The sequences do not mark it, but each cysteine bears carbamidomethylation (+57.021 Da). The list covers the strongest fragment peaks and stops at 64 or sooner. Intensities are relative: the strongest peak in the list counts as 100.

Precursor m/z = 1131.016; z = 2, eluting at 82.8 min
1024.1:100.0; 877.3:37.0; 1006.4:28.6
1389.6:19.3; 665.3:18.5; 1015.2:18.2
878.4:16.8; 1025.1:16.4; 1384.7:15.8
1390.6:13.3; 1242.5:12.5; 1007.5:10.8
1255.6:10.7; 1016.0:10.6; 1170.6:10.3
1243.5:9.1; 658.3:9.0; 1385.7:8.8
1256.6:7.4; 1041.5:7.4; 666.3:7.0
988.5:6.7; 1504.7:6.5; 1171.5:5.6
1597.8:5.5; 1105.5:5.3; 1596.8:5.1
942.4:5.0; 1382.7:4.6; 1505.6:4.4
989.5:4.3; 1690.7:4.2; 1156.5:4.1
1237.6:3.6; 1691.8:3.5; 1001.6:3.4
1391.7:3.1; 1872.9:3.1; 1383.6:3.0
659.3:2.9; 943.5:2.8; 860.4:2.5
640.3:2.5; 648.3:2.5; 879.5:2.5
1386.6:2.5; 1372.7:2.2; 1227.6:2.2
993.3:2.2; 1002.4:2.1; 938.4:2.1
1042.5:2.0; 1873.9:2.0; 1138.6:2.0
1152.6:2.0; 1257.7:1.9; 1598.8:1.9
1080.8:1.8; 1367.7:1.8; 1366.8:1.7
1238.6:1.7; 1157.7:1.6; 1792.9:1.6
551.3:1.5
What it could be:
  TLPGTTWDFHVEPDNFNDR 99%
Mods: none
Theoretical neutral mass: 2260.0185 Da
Cleavages seen: 9 of 18
Measured neutral mass: 2260.017 Da
Peak identities: 648.3 y5-NH3, 665.3 y5, 666.3 y5 isotope, 860.4 y7-NH3, 877.3 y7, 878.4 y7 isotope, 988.5 y8-H2O, 989.5 y8-H2O isotope, 1006.4 y8, 1007.5 y8 isotope, 1015.2 y17-H2O 2+, 1024.1 y17 2+, 1105.5 y9, 1138.6 b10-H2O, 1156.5 b10, 1157.7 b10 isotope, 1227.6 a11, 1237.6 b11-H2O, 1242.5 y10, 1243.5 y10 isotope, 1255.6 b11, 1256.6 b11 isotope, 1372.7 y11-NH3, 1384.7 b12, 1385.7 b12 isotope, 1389.6 y11, 1390.6 y11 isotope, 1504.7 y12, 1505.6 y12 isotope, 1596.8 b14, 1597.8 b14 isotope, 1690.7 y13, 1691.8 y13 isotope

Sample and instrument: Species listed for the study: Mesomycoplasma hyopneumoniae 232 and Mycoplasma feriruminatoris. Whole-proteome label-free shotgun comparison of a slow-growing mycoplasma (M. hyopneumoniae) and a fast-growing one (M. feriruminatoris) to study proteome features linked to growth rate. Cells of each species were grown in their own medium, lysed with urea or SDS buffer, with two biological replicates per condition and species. The sample: strain: 232; material: cells; medium: Hayflick medium without glucose with 0.5% sodium pyruvate; time: 48 h growth. Proteins were cut into peptides with trypsin. For these measurements the instrument was LTQ Orbitrap Velos and fragmentation was done by CID. Fragment tolerance: 0.5 m/z.